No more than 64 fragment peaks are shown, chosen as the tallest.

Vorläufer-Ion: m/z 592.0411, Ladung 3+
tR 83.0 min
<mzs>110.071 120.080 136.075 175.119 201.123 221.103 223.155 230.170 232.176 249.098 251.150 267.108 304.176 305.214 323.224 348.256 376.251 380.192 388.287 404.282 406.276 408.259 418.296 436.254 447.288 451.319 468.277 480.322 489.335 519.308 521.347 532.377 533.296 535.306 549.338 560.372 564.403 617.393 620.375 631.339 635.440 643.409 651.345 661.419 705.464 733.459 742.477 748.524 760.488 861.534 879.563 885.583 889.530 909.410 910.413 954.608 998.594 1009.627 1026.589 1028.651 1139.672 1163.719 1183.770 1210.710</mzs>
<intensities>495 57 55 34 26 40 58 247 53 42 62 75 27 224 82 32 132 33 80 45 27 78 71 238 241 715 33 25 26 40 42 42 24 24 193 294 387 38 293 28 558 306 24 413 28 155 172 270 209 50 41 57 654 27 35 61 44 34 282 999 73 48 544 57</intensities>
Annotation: {"immonium H": 110.071, "int. TV": 201.123, "int. HL-CO": 223.155, "int. EH-H2O": 249.098, "int. HL": 251.150, "int. EH": 267.108, "cleaved tag": 305.214, "a1": 348.256, "b1": 376.251, "int. EHL": 380.192, "b2": 447.288, "y1": 451.319, "a3": 532.377, "b3": 560.372, "y2": 564.403, "y3": 635.440, "b4-H2O": 643.409, "b4": 661.419, "b5-H2O": 742.477, "y4": 748.524, "b5": 760.488, "a6": 861.534, "y5": 885.583, "b6": 889.530, "a7": 998.594, "b7": 1026.589, "b8": 1139.672, "b9": 1210.710}
Top hit: (tmtpro)-AAITVEHLAIK(tmtpro)
Reliability: 99%
Chemical formula: C69[13C]14H142N16[15N]4O21
Bond coverage: 10 of 10
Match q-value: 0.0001
Species: Mus musculus
Order not fixed by the main ion series: none

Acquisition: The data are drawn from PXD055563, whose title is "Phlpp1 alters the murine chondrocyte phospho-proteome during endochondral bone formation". The material is from Mus musculus. Sample details: material: chondrocytes; extract: total protein (unenriched); fraction: 11. Digest: trypsin. Instrument of acquisition: Orbitrap Fusion Lumos.